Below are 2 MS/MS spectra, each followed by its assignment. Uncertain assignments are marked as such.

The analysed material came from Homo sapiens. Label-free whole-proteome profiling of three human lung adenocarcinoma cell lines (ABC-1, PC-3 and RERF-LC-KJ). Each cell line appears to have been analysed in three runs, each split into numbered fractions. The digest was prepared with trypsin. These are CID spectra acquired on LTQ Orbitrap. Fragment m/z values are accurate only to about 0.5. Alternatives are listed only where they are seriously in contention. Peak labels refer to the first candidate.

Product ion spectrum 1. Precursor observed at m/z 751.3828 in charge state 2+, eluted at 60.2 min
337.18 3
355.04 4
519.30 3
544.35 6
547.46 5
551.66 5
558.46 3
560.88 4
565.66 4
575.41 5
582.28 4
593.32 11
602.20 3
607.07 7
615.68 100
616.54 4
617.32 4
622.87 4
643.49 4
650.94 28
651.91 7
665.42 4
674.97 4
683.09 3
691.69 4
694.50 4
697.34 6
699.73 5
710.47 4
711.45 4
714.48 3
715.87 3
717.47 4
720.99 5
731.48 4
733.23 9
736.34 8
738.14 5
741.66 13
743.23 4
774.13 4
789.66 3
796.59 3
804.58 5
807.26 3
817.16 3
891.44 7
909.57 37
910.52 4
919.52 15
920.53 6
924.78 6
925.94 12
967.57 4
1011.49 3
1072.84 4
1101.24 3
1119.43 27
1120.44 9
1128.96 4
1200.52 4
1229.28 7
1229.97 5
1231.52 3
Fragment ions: nothing assigned
ID: no reliable match

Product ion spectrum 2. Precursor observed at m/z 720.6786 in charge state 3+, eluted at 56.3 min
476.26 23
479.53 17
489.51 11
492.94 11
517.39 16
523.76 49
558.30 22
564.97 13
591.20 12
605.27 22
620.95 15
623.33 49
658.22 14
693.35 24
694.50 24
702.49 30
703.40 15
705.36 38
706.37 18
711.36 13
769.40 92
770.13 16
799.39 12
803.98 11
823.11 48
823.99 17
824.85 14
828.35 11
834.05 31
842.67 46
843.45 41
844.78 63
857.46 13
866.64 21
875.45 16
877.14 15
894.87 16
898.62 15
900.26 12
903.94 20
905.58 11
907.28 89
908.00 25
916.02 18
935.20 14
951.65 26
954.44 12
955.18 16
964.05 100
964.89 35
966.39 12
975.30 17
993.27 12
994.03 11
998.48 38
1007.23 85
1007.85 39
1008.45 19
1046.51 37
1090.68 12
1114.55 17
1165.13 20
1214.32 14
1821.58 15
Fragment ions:
476.26 y4
623.33 y5
694.50 y6
951.65 y8
1114.55 y9
966.39 y17 2+
517.39 b5
975.30 b9
1046.51 b10
523.76 b10 2+
769.40 b14 2+
842.67 b15 2+
907.28 b16 2+
964.05 b17 2+
1007.23 b18 2+
479.53 b9-H2O 2+
834.05 b15-H2O 2+
898.62 b16-H2O 2+
955.18 b17-H2O 2+
998.48 b18-H2O 2+
605.27 b11 2+ or y5-H2O
ID: QTTVSN(+0.98)SQQAYQEAFEISK [65%]; QTTVSNSQQ(+0.98)AYQEAFEISK [15%]; Q(+0.98)TTVSNSQQAYQEAFEISK [10%]
These differ only in where the modification sits.